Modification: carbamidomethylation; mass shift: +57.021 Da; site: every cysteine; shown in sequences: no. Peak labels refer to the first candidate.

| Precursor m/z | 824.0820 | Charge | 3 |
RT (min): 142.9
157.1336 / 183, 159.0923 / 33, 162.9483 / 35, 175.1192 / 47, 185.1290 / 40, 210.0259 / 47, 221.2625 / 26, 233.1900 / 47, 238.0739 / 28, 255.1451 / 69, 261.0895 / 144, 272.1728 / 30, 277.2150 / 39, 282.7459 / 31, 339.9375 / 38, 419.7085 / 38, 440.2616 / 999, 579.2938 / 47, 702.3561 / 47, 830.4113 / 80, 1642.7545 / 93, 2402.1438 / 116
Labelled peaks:
175.1192 → y1 +R
272.1728 → y2 +P
440.2616 → y4 +PA
702.3561 → y6 +FD
830.4113 → y7 +Q
185.1290 → b2 +AI
255.1451 → y2-NH3
157.1336 → a2
261.0895 → internal-ME
Proposed sequence: AIMELDDTLKYSFLQFDPAPR, 0.90
Modifications: none
Matched intensity: 73%
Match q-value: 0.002
Neutral mass: 2469.224 Da
Peptide ends: one end was not made by the enzyme

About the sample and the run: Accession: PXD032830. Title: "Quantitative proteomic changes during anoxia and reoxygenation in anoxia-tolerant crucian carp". Digested with trypsin. Instrument | Q Exactive.